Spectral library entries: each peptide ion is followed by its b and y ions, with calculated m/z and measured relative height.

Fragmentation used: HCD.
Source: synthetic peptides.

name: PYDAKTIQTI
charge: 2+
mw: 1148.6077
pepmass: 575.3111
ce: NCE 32
m/z (Th)|Intensity|assignment
132.10|56|y1
233.15|100|y2
261.12|66|b2
338.67|4|b6^2+
361.21|16|y3
376.15|96|b3
395.21|6|b7^2+
445.25|10|y8^2+
447.19|63|b4
459.24|9|b8^2+
474.29|2|y4
509.76|18|b9^2+
575.28|41|b5
676.33|34|b6
703.43|19|y6
774.47|31|y7
789.41|22|b7
889.50|76|y8
917.47|32|b8
1018.52|10|b9
1052.56|51|y9
END

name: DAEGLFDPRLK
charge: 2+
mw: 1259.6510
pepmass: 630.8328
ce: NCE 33
m/z (Th)|Intensity|assignment
147.11|4|y1
187.07|26|b2
260.20|2|y2
316.11|6|b3
373.14|15|b4
388.23|2|y6^2+
444.77|1|y7^2+
473.28|5|y8^2+
486.22|4|b5
513.35|100|y4
537.80|4|y9^2+
628.38|4|y5
775.45|11|y6
888.53|3|y7
945.55|12|y8
1074.59|3|y9
END

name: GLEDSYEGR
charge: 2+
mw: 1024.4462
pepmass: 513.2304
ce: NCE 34
m/z (Th)|Intensity|assignment
171.11|51|b2
175.12|11|y1
232.14|43|y2
300.16|3|b3
306.14|2|y5^2+
361.18|31|y3
524.25|27|y4
611.28|77|y5
726.31|91|y6
855.35|100|y7
END

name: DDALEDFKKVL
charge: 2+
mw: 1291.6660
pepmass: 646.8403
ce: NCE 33
m/z (Th)|Intensity|assignment
132.10|9|y1
231.06|99|b2
231.17|16|y2
302.10|100|b3
359.27|18|y3
415.18|15|b4
439.75|4|y7^2+
487.36|9|y4
496.29|12|y8^2+
531.81|19|y9^2+
544.22|5|b5
581.29|16|b10^2+
589.33|9|y10^2+
634.43|9|y5
659.25|5|b6
749.46|11|y6
806.32|4|b7
878.50|19|y7
991.58|7|y8
1062.51|7|b9
END

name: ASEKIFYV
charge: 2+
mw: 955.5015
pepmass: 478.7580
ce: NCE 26
m/z (Th)|Intensity|assignment
118.09|88|y1
159.08|24|b2
265.15|44|b5^2+
281.15|51|y2
416.21|10|b4
443.24|4|y7^2+
529.30|23|b5
669.40|12|y5
676.37|100|b6
798.44|31|y6
839.43|82|b7
885.47|17|y7
END

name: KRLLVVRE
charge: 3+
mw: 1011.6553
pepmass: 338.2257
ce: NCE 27
m/z (Th)|Intensity|assignment
148.06|1|y1
199.65|1|b3^2+
251.65|3|y4^2+
285.20|2|b2
304.16|15|y2
398.29|3|b3
403.23|100|y3
442.79|21|y7^2+
502.30|74|y4
511.37|7|b4
615.38|8|y5
728.47|3|y6
END

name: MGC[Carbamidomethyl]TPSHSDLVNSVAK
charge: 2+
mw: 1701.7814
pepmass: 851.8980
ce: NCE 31
m/z (Th)|Intensity|assignment
147.11|28|y1
189.07|8|b2
218.15|63|y2
317.22|7|y3
349.10|43|b3
404.25|10|y4
450.15|9|b4
487.18|6|b9^2+
518.29|26|y5
535.29|21|y10^2+
617.36|9|y6
627.33|82|y12^2+
650.28|8|b12^2+
677.85|26|y13^2+
693.79|24|b13^2+
730.45|11|y7
771.29|8|b7
786.38|21|y15^2+
932.50|48|y9
973.35|11|b9
1069.56|27|y10
1086.43|27|b10
1156.60|8|y11
1185.50|33|b11
1253.65|100|y12
1354.70|8|y13
1386.58|10|b13
1485.65|8|b14
END